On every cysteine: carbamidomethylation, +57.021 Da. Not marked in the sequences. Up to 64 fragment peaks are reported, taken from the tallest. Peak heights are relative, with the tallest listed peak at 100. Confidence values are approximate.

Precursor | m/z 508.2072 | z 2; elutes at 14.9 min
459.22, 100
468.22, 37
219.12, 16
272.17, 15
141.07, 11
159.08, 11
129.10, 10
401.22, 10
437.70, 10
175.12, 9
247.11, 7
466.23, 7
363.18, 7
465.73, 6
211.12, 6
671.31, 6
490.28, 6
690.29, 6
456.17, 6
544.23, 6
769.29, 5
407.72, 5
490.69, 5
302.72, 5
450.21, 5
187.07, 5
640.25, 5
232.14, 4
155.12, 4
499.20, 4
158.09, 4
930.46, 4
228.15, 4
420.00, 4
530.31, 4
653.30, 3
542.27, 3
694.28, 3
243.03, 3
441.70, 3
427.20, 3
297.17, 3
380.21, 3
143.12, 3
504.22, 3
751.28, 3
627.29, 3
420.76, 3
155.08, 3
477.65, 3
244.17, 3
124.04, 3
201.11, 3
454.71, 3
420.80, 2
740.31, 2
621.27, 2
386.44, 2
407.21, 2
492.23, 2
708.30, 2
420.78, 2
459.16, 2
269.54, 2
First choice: ARS[+79.9663]EEMGR
Certainty: 0.99
Also possible: none found
Mods: phosphorylation on S3
Chemical formula: C35H63N14O17PS
Calculated monoisotopic mass: 1014.3954 Da
Share of listed intensity explained: 35%
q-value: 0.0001
Organism: Homo sapiens
Observed mass: 1014.400 Da
Residues whose order the peaks leave open: A1-R2
Peak assignments:
mz,ion
459.22,precursor-H3PO4++
175.12,y1
363.18,y3
211.12,b2-NH3
690.29,y6-H3PO4
232.14,y2
499.20,precursor-H2O++
158.09,y1-NH3
228.15,b2
297.17,b3-H3PO4
621.27,y5
492.23,y4

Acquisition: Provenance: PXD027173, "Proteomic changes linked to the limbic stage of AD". The sample was prepared from Homo sapiens. Experimental condition: material: brain tissue, perirhinal cortex; clinical group: Alzheimer's disease (Braak stage III-IV); extract: Fe(III)-IMAC phosphopeptide enrichment. Enzyme: trypsin. Note that the data were acquired on Q Exactive HF with HCD fragmentation.